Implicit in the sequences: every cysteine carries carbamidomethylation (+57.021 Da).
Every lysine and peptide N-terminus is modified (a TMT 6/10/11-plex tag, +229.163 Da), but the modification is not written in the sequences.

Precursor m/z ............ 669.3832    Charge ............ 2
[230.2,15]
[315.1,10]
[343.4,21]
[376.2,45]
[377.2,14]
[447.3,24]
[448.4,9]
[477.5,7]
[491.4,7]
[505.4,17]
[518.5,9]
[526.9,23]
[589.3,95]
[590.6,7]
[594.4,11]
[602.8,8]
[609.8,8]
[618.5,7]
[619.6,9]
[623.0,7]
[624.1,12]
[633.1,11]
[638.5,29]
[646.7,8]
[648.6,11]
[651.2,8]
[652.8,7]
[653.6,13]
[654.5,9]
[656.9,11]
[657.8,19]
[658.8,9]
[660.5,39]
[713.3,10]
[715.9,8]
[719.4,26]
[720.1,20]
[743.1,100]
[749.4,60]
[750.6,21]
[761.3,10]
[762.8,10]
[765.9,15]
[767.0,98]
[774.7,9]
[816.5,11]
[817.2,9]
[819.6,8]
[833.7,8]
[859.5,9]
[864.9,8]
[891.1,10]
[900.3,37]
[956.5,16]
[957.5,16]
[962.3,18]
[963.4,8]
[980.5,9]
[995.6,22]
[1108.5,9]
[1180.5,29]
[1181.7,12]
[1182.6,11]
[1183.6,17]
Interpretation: LMDMLEK (98%)
Calculated mass: 1336.7500 Da
Matched intensity: 32%
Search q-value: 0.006
Observed mass: 1336.752 Da
Fragment matches: 376.2 [y1]; 505.4 [y2]; 618.5 [y3]; 749.4 [y4]; 995.6 [y6]; 343.4 [b1]; 589.3 [b3]; 720.1 [b4]; 962.3 [b6]; 315.1 [a1]; 660.5 [parent-H2O²⁺]; 377.2 [y1 iso1]; 963.4 [b6 iso1]

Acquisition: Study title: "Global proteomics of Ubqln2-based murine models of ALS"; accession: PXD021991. Species in the dataset: Homo sapiens and Mus musculus. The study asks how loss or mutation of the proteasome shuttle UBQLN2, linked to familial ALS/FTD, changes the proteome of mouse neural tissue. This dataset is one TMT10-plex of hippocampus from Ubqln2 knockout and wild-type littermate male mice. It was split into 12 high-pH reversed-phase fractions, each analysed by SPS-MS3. Sample conditions: material: hippocampus; tmt channels: Ubqln2 knockout and wild type littermates mixed; method: TMT10-plex SPS-MS3, Orbitrap Fusion; fraction: 2. Protease for the digest: trypsin. Fragmentation technique: CID. Expect fragment mass errors of up to 0.5 m/z.